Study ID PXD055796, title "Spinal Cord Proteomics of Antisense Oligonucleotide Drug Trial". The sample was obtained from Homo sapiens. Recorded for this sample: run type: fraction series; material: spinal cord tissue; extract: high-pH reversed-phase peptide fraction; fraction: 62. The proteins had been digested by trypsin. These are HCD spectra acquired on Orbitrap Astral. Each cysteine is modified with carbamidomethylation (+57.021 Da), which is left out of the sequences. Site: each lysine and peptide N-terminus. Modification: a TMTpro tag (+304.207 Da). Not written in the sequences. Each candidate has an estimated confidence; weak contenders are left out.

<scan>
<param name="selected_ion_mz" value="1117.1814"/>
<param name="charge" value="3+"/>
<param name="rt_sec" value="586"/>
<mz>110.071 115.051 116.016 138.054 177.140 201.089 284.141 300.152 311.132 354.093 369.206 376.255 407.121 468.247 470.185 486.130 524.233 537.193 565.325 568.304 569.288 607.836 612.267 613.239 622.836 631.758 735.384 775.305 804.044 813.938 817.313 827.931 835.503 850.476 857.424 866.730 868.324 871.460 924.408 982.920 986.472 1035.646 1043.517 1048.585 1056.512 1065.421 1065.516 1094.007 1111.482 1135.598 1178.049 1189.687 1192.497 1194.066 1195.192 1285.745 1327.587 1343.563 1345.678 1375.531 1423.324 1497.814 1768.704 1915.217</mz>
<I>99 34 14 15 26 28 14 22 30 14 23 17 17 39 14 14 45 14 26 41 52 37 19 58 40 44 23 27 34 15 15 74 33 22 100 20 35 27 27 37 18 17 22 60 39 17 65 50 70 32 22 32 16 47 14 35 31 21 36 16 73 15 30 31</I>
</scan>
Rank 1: CTAGQILSHPWVSDDASQENNMQAEVTG (80%) / anything else (20%)
Observed mass: 3348.522 Da
Fragment assignments:
m/z 1048.59: b7
m/z 1135.60: b8
m/z 827.93: b12^2
m/z 871.46: b13^2
m/z 986.47: b15^2
m/z 1065.52: b17^2
m/z 1194.07: b19^2
m/z 1056.51: b17-18^2
m/z 110.07: immonium H